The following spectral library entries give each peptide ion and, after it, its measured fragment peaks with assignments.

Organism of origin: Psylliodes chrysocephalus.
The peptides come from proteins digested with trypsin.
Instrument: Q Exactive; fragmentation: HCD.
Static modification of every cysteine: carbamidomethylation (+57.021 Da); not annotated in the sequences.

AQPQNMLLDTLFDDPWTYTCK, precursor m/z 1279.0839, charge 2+
183.076: 7 b2-NH3;
186.075: 13;
200.102: 16 b2;
201.123: 12;
204.087: 64;
226.118: 35 int. QP;
305.104: 12;
307.141: 17 y2;
336.116: 13;
340.161: 47 int. PQN;
362.170: 18;
366.137: 16;
408.192: 24 y3;
443.203: 7;
471.200: 33 int. PQNM;
506.208: 12;
567.255: 6;
571.251: 28 y4;
584.289: 26;
653.265: 6 b6-NH3;
670.296: 12 b6;
672.304: 26 y5;
697.362: 16;
766.363: 7 b7-NH3;
771.405: 16;
812.404: 25;
896.449: 7 b8;
955.433: 100 y7;
983.393: 7;
984.395: 17;
985.394: 22;
1070.444: 27 y8;
1096.488: 13;
1097.481: 14;
1098.484: 27;
1170.540: 15 y19-H2O++;
1171.024: 14 y19-NH3++;
1179.554: 30 y19++;
1185.483: 16 y9;
1211.568: 12;
1212.577: 15;
1250.626: 22;
1274.637: 12;
1282.629: 12;
1283.592: 7;
1292.648: 13;
1332.554: 32 y10;
1333.541: 14;
1403.648: 17;
1414.648: 7;
1432.713: 11;
1445.632: 20 y11;
1541.791: 12;
1542.783: 14;
1546.678: 25 y12;
1661.701: 38 y13;
1774.796: 39 y14;
1845.771: 11;
1846.762: 14;
1858.885: 22;
1859.836: 20;
1882.932: 18;
1883.961: 12;
1887.857: 16 y15
ID confidence: fairly high, 90%